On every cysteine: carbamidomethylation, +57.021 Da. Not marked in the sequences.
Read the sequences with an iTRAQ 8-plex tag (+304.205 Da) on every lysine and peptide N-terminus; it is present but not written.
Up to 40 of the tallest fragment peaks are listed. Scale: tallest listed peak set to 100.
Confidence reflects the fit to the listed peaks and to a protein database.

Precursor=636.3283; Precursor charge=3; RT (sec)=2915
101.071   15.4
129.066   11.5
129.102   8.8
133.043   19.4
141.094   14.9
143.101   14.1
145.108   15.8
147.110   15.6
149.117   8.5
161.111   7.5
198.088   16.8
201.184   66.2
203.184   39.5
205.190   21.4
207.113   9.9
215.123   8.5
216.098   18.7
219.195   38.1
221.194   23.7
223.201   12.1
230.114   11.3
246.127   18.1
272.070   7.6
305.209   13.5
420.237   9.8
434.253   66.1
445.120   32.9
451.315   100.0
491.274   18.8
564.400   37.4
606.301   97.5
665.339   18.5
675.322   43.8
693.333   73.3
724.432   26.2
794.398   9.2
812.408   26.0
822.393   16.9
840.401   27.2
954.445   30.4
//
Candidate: EGDSFNTQCLK, 0.99
Modified residues: only the fixed ones
Precursor mass error: -4.5 ppm
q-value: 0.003
From protein: Trafficking protein particle complex subunit 12 (Trappc12, D3ZE49)
Measured neutral mass: 1905.963 Da
Interpreted peaks: 451.32 -> y1, 606.30 -> b3, 693.33 -> b4, 434.25 -> b1, 675.32 -> b4-H2O, 564.40 -> y2, 954.45 -> b6, 840.40 -> b5, 724.43 -> y3, 812.41 -> a5, 133.04 -> C(cam) immonium, 491.27 -> b2, 216.10 -> internal NT, 665.34 -> a4, 822.39 -> b5-H2O, 198.09 -> internal NT-H2O, 101.07 -> Q immonium, 305.21 -> whole tag, 230.11 -> internal TQ

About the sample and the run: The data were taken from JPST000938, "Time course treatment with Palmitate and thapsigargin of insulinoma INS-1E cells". The biological source of the sample is Rattus rattus. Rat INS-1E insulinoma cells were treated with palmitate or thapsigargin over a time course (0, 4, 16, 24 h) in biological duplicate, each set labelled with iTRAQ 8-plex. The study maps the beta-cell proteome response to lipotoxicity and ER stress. Sample details: material: INS-1E insulinoma cells; strain: INS-1E. Cleaved with trypsin. Instrument used: LTQ Orbitrap Velos. Fragmentation used: HCD.